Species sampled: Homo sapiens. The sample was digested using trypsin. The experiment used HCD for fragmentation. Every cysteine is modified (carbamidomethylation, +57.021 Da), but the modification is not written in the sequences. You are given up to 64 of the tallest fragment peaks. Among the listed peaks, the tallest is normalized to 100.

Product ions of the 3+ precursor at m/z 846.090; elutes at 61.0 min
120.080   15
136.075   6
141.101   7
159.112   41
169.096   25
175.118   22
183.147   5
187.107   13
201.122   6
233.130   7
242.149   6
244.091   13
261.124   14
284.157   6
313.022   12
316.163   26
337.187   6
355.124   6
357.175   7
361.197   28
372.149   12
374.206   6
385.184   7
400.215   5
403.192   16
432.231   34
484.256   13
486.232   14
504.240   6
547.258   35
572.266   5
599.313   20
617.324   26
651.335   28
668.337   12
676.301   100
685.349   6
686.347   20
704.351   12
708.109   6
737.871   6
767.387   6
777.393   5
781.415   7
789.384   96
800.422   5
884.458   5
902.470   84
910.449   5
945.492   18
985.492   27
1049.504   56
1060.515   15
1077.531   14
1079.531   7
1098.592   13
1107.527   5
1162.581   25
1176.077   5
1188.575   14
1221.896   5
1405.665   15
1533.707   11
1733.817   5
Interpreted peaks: 175.118 (y1 +R), 361.197 (y2 +W), 432.231 (y3 +A), 547.258 (y4 +D), 676.301 (y5 +E), 789.384 (y6 +L), 902.470 (y7 +L), 1049.504 (y8 +M[Oxidation]), 1162.581 (y9 +L), 1405.665 (y11 +DQ), 1533.707 (y12 +Q), 1733.817 (y14 +SL), 187.107 (b2 +SV), 284.157 (b3 +P), 884.458 (y7-18), 1098.592 (y9-64), 169.096 (b2-18), 337.187 (b4-18), 484.256 (b5-18), 159.112 (a2), 201.122 (internal-LS), 233.130 (internal-LM[Oxidation]-28), 242.149 (internal-LQ), 244.091 (internal-QD), 261.124 (internal-LM[Oxidation]), 316.163 (internal-PAF), 357.175 (internal-LQD), 372.149 (internal-QDQ), 374.206 (internal-LM[Oxidation]L), 403.192 (internal-PAFS), 504.240 (internal-PAFST), 617.324 (internal-PAFSTL), 120.080 (imm(F))
Likeliest peptide: SVPAFSTLSLQDQLM[Oxidation]LLEDAWR
Reliability: high, 99%
Mods: oxidation on M15
Molecular formula: C113H178N28O36S
Explained intensity: 72%
Backbone bonds with an ion: 14 of 21
From protein: Nuclear receptor subfamily 2 group E member 1 (NR2E1, Q9Y466)
Protein's organism: Homo sapiens
Precursor neutral mass: 2535.248 Da